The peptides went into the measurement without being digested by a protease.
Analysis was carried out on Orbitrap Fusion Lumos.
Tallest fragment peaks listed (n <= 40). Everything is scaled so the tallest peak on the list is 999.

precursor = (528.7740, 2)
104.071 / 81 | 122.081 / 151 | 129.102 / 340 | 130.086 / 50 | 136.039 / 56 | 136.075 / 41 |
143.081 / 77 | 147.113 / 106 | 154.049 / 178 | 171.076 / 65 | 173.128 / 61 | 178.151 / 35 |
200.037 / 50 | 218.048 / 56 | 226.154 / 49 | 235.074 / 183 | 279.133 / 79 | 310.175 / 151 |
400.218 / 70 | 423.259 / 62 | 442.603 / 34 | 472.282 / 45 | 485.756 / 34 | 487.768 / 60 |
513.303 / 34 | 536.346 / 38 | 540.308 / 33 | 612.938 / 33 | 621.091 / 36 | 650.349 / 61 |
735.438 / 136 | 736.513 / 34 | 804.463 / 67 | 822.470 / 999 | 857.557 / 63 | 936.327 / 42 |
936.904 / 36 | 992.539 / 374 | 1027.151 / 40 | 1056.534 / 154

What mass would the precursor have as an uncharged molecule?
It is 1055.533 Da, since (m/z − 1.00728) × 2 gives that value.

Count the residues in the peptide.
Length: 9 residues.

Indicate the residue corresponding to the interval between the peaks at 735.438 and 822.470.
The gap equals 87.032 and corresponds to serine (S), which has a residue mass of 87.032.

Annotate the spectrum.
147.113 [y1]; 310.175 [y2]; 423.259 [y3]; 536.346 [y4]; 735.438 [y6]; 822.470 [y7]; 235.074 [b2]; 129.102 [y1-18]; 130.086 [y1-17]; 804.463 [y7-18]; 171.076 [b2-64]; 1056.534 [precursor]; 400.218 [internal SAQL]; 136.075 [Imm-Y]

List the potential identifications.
SM[+15.9949]SAQLLYK
Assignment confidence: 99%